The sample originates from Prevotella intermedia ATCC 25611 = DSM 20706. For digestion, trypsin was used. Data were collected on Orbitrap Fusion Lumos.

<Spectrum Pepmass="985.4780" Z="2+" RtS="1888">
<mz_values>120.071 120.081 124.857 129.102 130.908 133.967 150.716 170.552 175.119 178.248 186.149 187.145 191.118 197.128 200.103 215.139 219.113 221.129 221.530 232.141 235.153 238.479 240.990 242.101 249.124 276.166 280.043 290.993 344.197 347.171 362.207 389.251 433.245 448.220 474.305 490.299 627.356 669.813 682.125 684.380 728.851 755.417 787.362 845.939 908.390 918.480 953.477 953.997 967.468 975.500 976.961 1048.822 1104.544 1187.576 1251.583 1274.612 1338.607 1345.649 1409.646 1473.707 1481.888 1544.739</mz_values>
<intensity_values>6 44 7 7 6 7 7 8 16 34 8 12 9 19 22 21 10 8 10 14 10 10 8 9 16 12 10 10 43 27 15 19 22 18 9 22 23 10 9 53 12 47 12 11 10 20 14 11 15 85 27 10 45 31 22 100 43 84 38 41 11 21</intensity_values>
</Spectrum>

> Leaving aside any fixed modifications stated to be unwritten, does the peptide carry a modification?
Yes. On the peptide: oxidation on M8.

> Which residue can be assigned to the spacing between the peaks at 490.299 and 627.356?
Delta = 137.057; match: histidine (H) (residue mass 137.059).

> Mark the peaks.
175.119: y1 +R | 276.166: y2 +T | 389.251: y3 +L | 490.299: y4 +T | 627.356: y5 +H | 684.380: y6 +G | 755.417: y7 +A | 918.480: y8 +Y | 975.500: y9 +G | 1104.544: y10 +E | 1251.583: y11 +M(+15.99) | 1338.607: y12 +S | 669.813: y12²⁺ | 1409.646: y13 +A | 215.139: b2 +IT | 362.207: b3 +F | 433.245: b4 +A | 1187.576: y11-CH4SO | 1274.612: y12-CH4SO | 1345.649: y13-CH4SO | 1473.707: y14-CH4SO | 1544.739: y15-CH4SO | 197.128: b2-H2O | 344.197: b3-H2O | 187.145: a2 | 953.477: prec-CH4SO²⁺ | 976.961: prec-NH3²⁺ | 191.118: int. FA-CO | 200.103: int. AQ | 219.113: int. FA | 221.129: int. TF-CO | 249.124: int. TF | 347.171: int. FAQ | 448.220: int. TFAQ | 120.081: Imm-F

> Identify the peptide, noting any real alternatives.
ITFAQASM(+15.99)EGYAGHTLTR
Certainty: confident, 99%

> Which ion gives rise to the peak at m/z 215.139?
m/z: 215.139 | Ion: b2 | Description: the first 2 residues (IT), charge 1+

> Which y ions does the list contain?
y1, y2, y3, y4, y5, y6, y7, y8, y9, y10, y11, y12 and y13.

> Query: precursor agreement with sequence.
A theoretical m/z of 985.4755 puts the error at +2.6 ppm.

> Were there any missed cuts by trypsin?
No missed cleavages.